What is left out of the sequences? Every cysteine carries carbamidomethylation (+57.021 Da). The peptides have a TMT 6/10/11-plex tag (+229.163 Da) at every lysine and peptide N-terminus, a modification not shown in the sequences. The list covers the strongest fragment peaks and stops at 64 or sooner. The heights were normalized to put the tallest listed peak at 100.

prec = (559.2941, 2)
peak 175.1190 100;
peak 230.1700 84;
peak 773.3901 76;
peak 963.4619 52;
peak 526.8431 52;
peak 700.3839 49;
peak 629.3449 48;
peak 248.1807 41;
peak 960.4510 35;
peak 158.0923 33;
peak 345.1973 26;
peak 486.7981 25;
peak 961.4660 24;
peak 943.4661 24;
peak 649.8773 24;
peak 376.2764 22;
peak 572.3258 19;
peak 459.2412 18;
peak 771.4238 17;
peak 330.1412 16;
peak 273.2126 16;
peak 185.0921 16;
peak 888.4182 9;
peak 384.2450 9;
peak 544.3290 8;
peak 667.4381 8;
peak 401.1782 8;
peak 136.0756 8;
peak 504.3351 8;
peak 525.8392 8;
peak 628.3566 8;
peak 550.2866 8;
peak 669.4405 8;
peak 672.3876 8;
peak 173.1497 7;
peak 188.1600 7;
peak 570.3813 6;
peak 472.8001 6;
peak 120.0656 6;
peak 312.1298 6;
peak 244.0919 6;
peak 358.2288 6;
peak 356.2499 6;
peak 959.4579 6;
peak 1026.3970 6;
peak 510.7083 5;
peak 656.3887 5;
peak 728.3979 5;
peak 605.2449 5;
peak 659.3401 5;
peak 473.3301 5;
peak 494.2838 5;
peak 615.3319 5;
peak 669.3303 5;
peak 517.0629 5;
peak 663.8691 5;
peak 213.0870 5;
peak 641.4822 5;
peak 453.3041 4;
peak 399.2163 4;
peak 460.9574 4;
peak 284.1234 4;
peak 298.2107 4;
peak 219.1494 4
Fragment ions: 158.0923 y1-NH3, 175.1190 y1, 230.1700 whole tag, 244.0919 internal AGD, 330.1412 y3-NH3, 345.1973 b1, 401.1782 y4-NH3, 459.2412 b3, 544.3290 a4, 550.2866 parent-H2O++, 572.3258 b4, 629.3449 b5, 659.3401 y7, 672.3876 a6, 700.3839 b6, 771.4238 b7, 773.3901 y9, 943.4661 b9
Possible peptides:
1. DGGLGAAGDR (0.99)
Mods: only the fixed ones | Theoretical neutral mass: 1116.5726 Da | Intensity explained: 51% | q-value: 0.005

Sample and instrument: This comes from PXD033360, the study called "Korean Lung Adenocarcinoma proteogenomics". The material is from Homo sapiens. Experimental condition: material: lung tissue; clinical group: never-smoker lung adenocarcinoma without EGFR or ALK alteration; extract: tryptic peptides, high-pH reversed-phase fraction, global proteome; fraction: 14. Proteolytic enzyme: trypsin. Spectra were acquired by HCD fragmentation; the instrument was Q Exactive.